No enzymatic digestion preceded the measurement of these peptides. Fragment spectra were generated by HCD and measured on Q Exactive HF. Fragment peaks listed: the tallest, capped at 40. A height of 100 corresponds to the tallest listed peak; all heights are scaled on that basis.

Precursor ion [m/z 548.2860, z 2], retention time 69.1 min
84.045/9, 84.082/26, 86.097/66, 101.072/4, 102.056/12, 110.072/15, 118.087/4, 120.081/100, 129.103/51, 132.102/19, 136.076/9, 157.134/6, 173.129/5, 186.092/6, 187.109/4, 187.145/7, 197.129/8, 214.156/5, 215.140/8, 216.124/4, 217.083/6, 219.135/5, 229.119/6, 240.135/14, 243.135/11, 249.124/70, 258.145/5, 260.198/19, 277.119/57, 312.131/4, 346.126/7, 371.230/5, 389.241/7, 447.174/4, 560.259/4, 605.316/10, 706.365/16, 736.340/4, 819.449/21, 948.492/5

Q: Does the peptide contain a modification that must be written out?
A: No, none to report.

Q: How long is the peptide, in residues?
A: 9 amino acid residues.

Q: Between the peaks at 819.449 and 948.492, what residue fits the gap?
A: The two peaks differ by 129.043; this matches glutamate (E), residue mass 129.043.

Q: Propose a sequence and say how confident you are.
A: FELTSEEKL
ID confidence: 99%

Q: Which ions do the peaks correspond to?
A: 84.045 = imm. E-H2O | 84.082 = imm. K-NH3 | 86.097 = imm. L/I | 102.056 = imm. E | 120.081 = imm. F | 132.102 = y1 | 187.145 = int LT-CO | 197.129 = int LT-H2O | 215.140 = int LT | 217.083 = int SE | 240.135 = int EK-H2O | 243.135 = int EL | 249.124 = a2 | 258.145 = int EK | 260.198 = y2 | 277.119 = b2 | 346.126 = int SEE | 371.230 = y3-H2O | 389.241 = y3 | 447.174 = int TSEE | 605.316 = y5 | 706.365 = y6 | 819.449 = y7 | 948.492 = y8

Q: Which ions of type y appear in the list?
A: y1, y2, y3, y5, y6, y7 and y8.

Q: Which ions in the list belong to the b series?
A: b2.

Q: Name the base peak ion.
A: The peak at m/z 120.081 is the ion imm. F, which here means the immonium ion of phenylalanine.

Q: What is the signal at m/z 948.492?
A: The peak at m/z 948.492 belongs to y8, i.e. the last 8 residues (ELTSEEKL), charge 1+.